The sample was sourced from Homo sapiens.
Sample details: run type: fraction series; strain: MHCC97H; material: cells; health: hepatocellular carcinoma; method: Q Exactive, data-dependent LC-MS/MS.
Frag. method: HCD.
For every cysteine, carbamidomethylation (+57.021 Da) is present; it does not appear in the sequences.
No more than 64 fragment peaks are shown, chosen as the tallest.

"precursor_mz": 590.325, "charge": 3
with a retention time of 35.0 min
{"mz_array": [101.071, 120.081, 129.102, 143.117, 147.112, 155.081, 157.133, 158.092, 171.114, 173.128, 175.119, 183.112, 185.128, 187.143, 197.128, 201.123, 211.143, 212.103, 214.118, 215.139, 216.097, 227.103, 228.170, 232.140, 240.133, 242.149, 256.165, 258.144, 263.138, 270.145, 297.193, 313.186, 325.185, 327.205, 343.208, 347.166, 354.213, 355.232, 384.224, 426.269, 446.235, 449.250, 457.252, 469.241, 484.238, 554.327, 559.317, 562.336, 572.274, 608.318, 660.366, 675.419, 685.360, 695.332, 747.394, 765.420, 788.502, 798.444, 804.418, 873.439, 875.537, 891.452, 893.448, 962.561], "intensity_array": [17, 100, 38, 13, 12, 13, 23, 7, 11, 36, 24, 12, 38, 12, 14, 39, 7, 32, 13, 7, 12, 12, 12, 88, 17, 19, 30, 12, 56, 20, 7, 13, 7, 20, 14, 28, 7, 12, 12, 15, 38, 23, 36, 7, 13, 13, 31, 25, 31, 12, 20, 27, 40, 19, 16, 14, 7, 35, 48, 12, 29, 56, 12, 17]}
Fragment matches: y1+ at 175.119, y2+ at 232.140, y3+ at 347.166, y4+ at 446.235, y5+ at 559.317, y6+ at 660.366, y7+ at 747.394, y8+ at 804.418, y9+ at 891.452, y13++ at 608.318, b2+ at 185.128, b3+ at 256.165, b4+ at 327.205, b5+ at 426.269, b7+ at 554.327, b10+ at 765.420, y1-NH3+ at 158.092, y9-H2O+ at 873.439, a2+ at 157.133, a3+ at 228.170, internal GPG at 212.103, internal AAA at 214.118, internal GLS-H2O at 240.133, internal AAV at 242.149, internal GLS at 258.144, internal AAAV at 313.186, internal VAGP at 325.185, internal PGGLSG at 469.241
Shortlist: {"LAAAVAGPGGLSGSTLVDGR": "very strong, 99%"}
Modified residues: none
Elemental formula: C75H129N23O26
Theoretical neutral mass: 1767.9479 Da
Observed mass: 1767.953 Da
Residues the ladder does not order: L1-A2, A6-G7, P8-G10